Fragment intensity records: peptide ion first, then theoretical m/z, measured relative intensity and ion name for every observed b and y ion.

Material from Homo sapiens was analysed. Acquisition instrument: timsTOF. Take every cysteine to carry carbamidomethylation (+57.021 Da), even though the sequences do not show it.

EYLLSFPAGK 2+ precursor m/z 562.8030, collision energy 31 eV
372.22	999	y4
406.20	186	b3
519.28	339	b4
519.29	273	y5
606.31	382	b5
606.32	868	y6
719.41	546	y7
832.49	551	y8

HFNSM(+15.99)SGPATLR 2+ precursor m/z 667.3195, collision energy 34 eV
285.13	950	b2
389.25	625	y3
460.29	471	y4
557.34	999	y5
614.36	219	y6
701.39	487	y7
720.28	520	b6
777.30	999	b7
848.43	244	y8
935.46	609	y9
1049.50	503	y10
1159.52	487	b11
1196.57	268	y11

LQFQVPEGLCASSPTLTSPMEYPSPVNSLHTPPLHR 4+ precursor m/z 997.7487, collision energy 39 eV
389.22	289	b3
425.26	360	y3
429.24	156	y7(2+)
517.28	578	b4
616.35	999	b5
619.37	143	y5
713.40	99	b6
720.42	275	y6
776.42	248	y14(2+)
842.44	241	b7
857.47	150	y7
857.95	374	y15(2+)
922.48	612	y16(2+)
988.00	360	y17(2+)
1012.55	153	b9
1036.52	649	y18(2+)
1080.04	306	y19(2+)
1130.56	248	y20(2+)
1172.58	166	b10
1187.10	377	y21(2+)
1237.63	204	y22(2+)
1243.61	163	b11
1286.15	150	y23(2+)
1329.67	170	y24(2+)
1330.65	241	b12
1417.68	136	b13
1551.84	122	y14
1634.79	143	b30(2+)

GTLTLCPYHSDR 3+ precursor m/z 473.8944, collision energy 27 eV
257.62	560	y4(2+)
339.15	395	y5(2+)
373.21	363	b4
377.18	403	y3
387.68	426	y6(2+)
467.70	383	y7(2+)
514.24	233	y4
524.24	671	y8(2+)
565.77	245	b10(2+)
574.76	596	y9(2+)
631.30	537	y10(2+)
677.30	348	y5
774.35	999	y6
934.38	403	y7
1047.47	166	y8

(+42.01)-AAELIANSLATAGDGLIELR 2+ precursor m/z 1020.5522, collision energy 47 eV
314.13	302	b3
417.25	365	y3
427.22	999	b4
540.30	201	b5
611.34	319	b6
643.41	210	y5
725.38	210	b7
812.41	227	b8
815.46	369	y7
872.48	382	y8
925.50	248	b9
943.52	399	y9
996.54	143	b10
1044.57	210	y10
1097.58	193	b11
1115.61	323	y11
1228.69	118	y12
1315.72	168	y13
1429.76	193	y14

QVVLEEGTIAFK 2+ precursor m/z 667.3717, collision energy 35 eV
228.13	418	b2
294.18	529	y2
327.20	810	b3
365.22	464	y3
440.29	242	b4
478.30	503	y4
569.33	274	b5
579.35	372	y5
636.37	366	y6
698.37	398	b6
765.41	999	y7
894.46	496	y8
969.53	555	b9
1007.54	849	y9
1040.56	561	b10
1106.61	666	y10
1205.68	385	y11

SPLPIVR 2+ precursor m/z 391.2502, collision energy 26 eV
274.19	389	y2
298.18	263	b3
387.27	284	y3
484.32	999	y4
508.31	161	b5
597.41	505	y5
694.46	382	y6

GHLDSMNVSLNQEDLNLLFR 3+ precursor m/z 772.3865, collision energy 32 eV
308.17	264	b3
322.19	330	y2
378.16	485	b7(2+)
388.24	463	y6(2+)
423.20	636	b4
427.69	478	b8(2+)
435.27	492	y3
471.21	253	b9(2+)
510.23	452	b5
510.28	599	y8(2+)
527.75	599	b10(2+)
548.36	838	y4
574.31	885	y9(2+)
584.77	386	b11(2+)
631.33	628	y10(2+)
641.27	301	b6
648.80	198	b12(2+)
662.40	687	y5
687.87	970	y11(2+)
713.33	999	b13(2+)
731.39	400	y12(2+)
755.31	536	b7
770.84	246	b14(2+)
775.48	327	y6
780.92	217	y13(2+)
827.38	323	b15(2+)
854.38	268	b8
884.40	400	b16(2+)
890.51	760	y7
940.94	577	b17(2+)
941.41	518	b9
997.49	264	b18(2+)
1019.55	242	y8
1054.50	540	b10
1071.02	235	b19(2+)
1147.61	389	y9
1168.54	364	b11
1261.65	272	y10
1374.74	129	y11
1461.77	125	y12